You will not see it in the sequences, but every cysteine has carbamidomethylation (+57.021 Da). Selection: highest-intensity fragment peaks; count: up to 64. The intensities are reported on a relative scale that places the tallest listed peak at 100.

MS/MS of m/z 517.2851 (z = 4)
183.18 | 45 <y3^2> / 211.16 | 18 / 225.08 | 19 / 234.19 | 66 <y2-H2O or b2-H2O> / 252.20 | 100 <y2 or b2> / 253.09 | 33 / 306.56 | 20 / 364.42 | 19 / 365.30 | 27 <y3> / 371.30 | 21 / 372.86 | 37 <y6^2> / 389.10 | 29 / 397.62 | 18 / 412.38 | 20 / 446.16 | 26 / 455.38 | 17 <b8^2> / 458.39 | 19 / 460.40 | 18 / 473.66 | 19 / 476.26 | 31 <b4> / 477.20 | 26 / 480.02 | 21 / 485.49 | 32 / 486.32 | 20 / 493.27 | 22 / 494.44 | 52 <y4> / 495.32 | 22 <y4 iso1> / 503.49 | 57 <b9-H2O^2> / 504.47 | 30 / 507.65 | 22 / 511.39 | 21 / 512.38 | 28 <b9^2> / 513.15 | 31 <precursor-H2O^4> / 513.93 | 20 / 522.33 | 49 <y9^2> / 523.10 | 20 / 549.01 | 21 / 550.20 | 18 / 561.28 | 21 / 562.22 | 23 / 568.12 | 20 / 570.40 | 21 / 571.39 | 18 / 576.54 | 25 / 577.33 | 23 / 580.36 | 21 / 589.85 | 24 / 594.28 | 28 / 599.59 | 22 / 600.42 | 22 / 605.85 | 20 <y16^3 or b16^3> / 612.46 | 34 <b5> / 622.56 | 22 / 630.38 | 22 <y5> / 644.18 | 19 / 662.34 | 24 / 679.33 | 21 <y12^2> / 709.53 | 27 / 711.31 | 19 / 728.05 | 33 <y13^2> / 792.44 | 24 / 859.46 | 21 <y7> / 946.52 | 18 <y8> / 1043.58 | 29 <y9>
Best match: K(+8.01)DHSK(+8.01)PISNPSDNK(+8.01)ELPK(+8.01)
Estimated confidence: 0.99
Chemical formula: C63[13C]24H144N18[15N]8O30; Precursor mass error: +0.2 ppm; Bond coverage: 11 of 17; From protein: Trans-Golgi network integral membrane protein 2 (TGOLN2, O43493); Protein positions: 260-277; Protein's organism: Homo sapiens; Measured neutral mass: 2065.111 Da; Order taken from the database: K1-S4, I7-S8, L16-K18

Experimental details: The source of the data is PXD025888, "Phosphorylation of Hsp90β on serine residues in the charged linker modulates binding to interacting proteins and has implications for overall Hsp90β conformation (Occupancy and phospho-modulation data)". The sample was obtained from Homo sapiens. Human Hsp90β phosphorylation at two linker serines was measured in cultured cell lines by targeted mass spectrometry, and compared across stresses, drugs and cellular compartments. Wild type and a non-phosphorylatable double alanine mutant were also compared for interacting proteins. The mass spectrometer was Orbitrap Fusion. Fragment m/z values are accurate only to about 0.5.